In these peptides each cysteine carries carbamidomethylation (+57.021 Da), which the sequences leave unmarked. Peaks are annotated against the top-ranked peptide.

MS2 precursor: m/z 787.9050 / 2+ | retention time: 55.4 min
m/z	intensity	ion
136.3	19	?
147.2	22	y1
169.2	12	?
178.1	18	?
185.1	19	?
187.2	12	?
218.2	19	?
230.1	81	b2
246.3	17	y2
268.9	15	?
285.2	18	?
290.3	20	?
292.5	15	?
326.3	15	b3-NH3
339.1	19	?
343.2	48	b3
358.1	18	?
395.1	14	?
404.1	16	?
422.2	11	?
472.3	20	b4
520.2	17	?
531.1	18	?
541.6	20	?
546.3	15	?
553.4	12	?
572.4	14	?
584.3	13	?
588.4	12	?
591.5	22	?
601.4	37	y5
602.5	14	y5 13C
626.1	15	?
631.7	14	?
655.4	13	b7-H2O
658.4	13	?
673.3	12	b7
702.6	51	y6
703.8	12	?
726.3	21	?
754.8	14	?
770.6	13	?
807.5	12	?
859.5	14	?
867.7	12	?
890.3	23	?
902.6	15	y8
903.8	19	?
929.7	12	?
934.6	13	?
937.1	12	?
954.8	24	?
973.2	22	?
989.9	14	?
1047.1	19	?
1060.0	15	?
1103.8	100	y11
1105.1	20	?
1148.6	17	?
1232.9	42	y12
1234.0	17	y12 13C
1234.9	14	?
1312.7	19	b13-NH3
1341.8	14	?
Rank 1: NDLEGGSSITQQVVK (confident)
Elemental formula: C65H111N19O26 | Precursor error: +0.4 ppm | Intensity explained: 41% | Protein: peptidoglycan glycosyltransferase (DR_0479, Q9RX36) | Position in protein: 162-176 | Protein's organism: Deinococcus radiodurans | Measured neutral mass: 1573.795 Da | Residues whose order the peaks leave open: N1-D2, G5-S7, S8-I9, Q11-V13

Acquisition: Source species: Deinococcus radiodurans R1 = ATCC 13939 = DSM 20539. Peptides were produced with trypsin as the protease. The fragmentation method was HCD. The fragment scans are low resolution (about ±0.5 m/z).